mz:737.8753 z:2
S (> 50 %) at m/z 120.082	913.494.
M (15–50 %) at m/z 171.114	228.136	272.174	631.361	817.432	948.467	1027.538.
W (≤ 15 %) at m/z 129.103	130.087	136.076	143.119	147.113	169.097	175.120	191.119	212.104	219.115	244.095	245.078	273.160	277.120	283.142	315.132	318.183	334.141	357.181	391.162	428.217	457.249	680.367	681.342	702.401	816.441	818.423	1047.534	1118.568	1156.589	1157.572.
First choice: LNEAVMHFGESIK
ID confidence: near certain
Mods: none; Error: +5.0 ppm; Bonds covered: 8 of 12; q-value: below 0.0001; Protein match: Cyanate hydratase (CYN, O22683); Protein's organism: Arabidopsis thaliana; Precursor neutral mass: 1473.736 Da; Residues whose order the peaks leave open: F8-I12
Peak annotations:
mz,ion
120.082,Imm-F
129.103,y1-18
130.087,y1-17
147.113,y1
228.136,b2
315.132,int NEA
334.141,int FGE
357.181,b3
428.217,b4
680.367,y6
681.342,y12(2+)
817.432,y7
948.467,y8
1047.534,y9
1118.568,y10

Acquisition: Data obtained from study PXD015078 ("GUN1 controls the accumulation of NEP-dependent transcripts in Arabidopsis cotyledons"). The sample analysed here came from Arabidopsis thaliana. Digest: trypsin. The instrument in this experiment was Q Exactive.